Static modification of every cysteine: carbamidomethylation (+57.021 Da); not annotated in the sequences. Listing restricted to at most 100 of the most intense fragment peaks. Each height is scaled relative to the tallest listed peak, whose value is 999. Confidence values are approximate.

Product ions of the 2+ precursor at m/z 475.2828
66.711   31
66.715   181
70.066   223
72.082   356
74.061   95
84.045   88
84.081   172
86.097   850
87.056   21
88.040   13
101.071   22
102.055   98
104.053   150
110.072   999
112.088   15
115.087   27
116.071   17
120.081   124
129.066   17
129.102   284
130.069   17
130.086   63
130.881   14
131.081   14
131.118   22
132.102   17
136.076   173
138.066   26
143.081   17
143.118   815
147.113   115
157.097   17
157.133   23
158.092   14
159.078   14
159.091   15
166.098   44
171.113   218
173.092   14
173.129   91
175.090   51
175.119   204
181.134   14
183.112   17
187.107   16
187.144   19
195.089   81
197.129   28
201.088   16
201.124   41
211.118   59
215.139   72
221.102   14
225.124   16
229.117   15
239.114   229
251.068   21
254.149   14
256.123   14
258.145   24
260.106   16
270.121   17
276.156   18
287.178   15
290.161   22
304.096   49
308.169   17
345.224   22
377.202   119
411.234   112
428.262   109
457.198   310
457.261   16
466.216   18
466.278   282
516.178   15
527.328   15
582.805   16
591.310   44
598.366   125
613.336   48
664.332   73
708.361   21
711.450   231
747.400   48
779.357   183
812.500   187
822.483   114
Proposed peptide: HTLAVPGVR, very high, 99%
Monoisotopic mass: 948.5505 Da
Explained intensity: 64%
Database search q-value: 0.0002
From protein: Cation efflux family protein (MXAN_3043, Q1D7X1)
Precursor neutral mass: 948.551 Da
Residues whose order the peaks leave open: P6-V8
Identified fragments: imm. P 70.066; imm. V 72.082; imm. T 74.061; imm. L/I 86.097; imm. H 110.072; imm. R-NH3 112.088; internal-GV-CO 129.102; internal-AV-CO 143.118; internal-GV 157.097; y1-NH3+ 158.092; internal-AV 171.113; y1+ 175.119; internal-TL-CO 187.144; internal-VP 197.129; a2+ 211.118; internal-TL 215.139; b2-H2O+ 221.102; b2+ 239.114; internal-VPG 254.149; y4-NH3+ 411.234; y4+ 428.262; precursor-H2O++ 466.278; y5+ 527.328; y6+ 598.366; y7+ 711.450; y8+ 812.500

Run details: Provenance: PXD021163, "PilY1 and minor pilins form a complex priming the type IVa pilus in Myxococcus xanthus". The material is from Myxococcus xanthus DK 1622. Cells lysed in 2% SLS at 95 °C, reduced (TCEP), alkylated (iodoacetamide), acetone precipitated, trypsin digested, C18 desalted; nanoLC C18 120 min gradient on Q Exactive Plus, data-dependent MS/MS, label-free quantification (iBAQ). Protease for the digest: trypsin.